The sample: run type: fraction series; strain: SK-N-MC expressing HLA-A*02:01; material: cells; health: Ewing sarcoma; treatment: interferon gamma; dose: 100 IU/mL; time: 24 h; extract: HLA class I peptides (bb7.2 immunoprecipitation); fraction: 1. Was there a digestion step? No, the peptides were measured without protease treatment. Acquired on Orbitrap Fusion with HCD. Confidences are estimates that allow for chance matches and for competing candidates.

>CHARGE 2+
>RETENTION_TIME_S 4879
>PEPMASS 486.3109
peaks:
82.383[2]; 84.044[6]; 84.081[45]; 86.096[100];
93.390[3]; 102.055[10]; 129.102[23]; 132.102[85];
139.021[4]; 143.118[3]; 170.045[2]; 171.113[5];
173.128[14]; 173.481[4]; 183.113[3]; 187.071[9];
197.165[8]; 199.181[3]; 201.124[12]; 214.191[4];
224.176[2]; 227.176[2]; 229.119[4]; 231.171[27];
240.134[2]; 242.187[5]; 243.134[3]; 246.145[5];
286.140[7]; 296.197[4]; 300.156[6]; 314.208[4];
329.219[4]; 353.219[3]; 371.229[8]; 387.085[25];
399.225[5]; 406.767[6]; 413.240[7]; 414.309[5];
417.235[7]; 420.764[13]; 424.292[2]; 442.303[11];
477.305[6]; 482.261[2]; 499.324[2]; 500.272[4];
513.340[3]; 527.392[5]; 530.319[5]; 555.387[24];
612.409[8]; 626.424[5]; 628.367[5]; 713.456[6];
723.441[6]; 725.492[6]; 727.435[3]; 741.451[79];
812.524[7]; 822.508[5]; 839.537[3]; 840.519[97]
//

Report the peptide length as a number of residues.
The peptide has 9 residues.

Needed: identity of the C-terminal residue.
Leucine or isoleucine, symbol L/I.

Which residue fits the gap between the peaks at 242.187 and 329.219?
Gap of 87.032 observed, consistent with residue mass 87.032 for serine (S).

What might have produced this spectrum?
KLSIIGEVL (confidence 0.99)

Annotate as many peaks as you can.
y1 132.102, y2 231.171, y4 417.235, y5 530.319, b2 242.187, b3 329.219, b4 442.303, b5 555.387, b6 612.409, b7 741.451, b7²⁺ 371.229, b8 840.519, b8²⁺ 420.764, y4-H2O 399.225, b2-H2O 224.176, b4-H2O 424.292, b7-H2O 723.441, b8-H2O 822.508, a2 214.191, a4 414.309, a5 527.392, a7 713.456, a8 812.524, p-H2O²⁺ 477.305, IG-CO internal 143.118, IG internal 171.113, LS-CO internal 173.128, LS-H2O internal 183.113, GE internal 187.071, II-CO internal 199.181, LS internal 201.124, II internal 227.176, EV internal 229.119, GEV internal 286.140, LSI-H2O internal 296.197, IGE internal 300.156, LSI internal 314.208, IIGE internal 413.240, immonium E-H2O 84.044, immonium K-NH3 84.081, immonium L/I 86.096, immonium E 102.055

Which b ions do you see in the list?
b2, b3, b4, b5, b6, b7 and b8.

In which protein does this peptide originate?
Mitofusin-1 (MFN1, Q8IWA4), residues 63 to 71.

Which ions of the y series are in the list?
y1, y2, y4 and y5.